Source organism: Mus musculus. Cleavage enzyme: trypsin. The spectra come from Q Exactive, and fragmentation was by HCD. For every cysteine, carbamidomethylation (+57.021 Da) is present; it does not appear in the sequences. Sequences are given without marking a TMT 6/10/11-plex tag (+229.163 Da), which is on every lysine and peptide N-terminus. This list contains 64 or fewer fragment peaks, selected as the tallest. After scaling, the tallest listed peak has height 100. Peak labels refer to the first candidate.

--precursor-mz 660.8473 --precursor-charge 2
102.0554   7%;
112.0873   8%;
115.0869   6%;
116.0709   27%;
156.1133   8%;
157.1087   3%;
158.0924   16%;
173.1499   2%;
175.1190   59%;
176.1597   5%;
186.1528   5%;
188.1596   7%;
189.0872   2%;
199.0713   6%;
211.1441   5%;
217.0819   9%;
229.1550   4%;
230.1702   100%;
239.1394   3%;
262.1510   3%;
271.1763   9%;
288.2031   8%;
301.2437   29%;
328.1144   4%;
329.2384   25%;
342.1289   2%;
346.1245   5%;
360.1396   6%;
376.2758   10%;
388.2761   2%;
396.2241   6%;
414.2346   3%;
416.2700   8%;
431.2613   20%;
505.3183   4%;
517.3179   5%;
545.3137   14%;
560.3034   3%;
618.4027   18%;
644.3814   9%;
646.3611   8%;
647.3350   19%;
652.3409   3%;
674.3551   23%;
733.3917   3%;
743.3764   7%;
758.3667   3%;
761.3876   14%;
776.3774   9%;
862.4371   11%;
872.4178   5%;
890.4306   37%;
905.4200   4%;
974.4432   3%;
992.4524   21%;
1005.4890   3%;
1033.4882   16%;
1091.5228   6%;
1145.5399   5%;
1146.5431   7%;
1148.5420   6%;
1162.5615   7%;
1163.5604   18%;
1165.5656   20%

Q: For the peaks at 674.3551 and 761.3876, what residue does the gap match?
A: The gap comes to 87.0325. The residue that fits is serine (S), residue mass 87.0320.

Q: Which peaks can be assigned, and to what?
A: 175.12 [y1 +R], 288.20 [y2 +L], 431.26 [y3 +E(+14.02)], 560.30 [y4 +E], 647.34 [y5 +S], 776.38 [y6 +E], 905.42 [y7 +E], 992.45 [y8 +S], 329.24 [b1 +V], 416.27 [b2 +S], 545.31 [b3 +E], 674.36 [b4 +E], 761.39 [b5 +S], 890.43 [b6 +E], 1033.49 [b7 +E(+14.02)], 157.11 [y1-H2O], 158.09 [y1-NH3], 271.18 [y2-NH3], 414.23 [y3-NH3], 758.37 [y6-H2O], 974.44 [y8-H2O], 743.38 [b5-H2O], 872.42 [b6-H2O], 301.24 [a1], 388.28 [a2], 517.32 [a3], 646.36 [a4], 733.39 [a5], 862.44 [a6], 1005.49 [a7], 189.09 [SE-CO internal], 199.07 [SE-H2O internal], 217.08 [SE internal], 328.11 [SEE-H2O internal], 342.13 [SEE(+14.02)-H2O internal], 346.12 [SEE internal], 360.14 [SEE(+14.02) internal], 102.06 [E immonium], 112.09 [R-NH3 immonium], 230.17 [whole tag]

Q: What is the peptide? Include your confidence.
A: VSEESEE(+14.02)LR (probable, 90%)

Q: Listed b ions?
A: b1, b2, b3, b4, b5, b6 and b7.

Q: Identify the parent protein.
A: Titin (Ttn, A2ASS6), residues 1996 to 2004.

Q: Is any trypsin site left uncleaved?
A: No, none.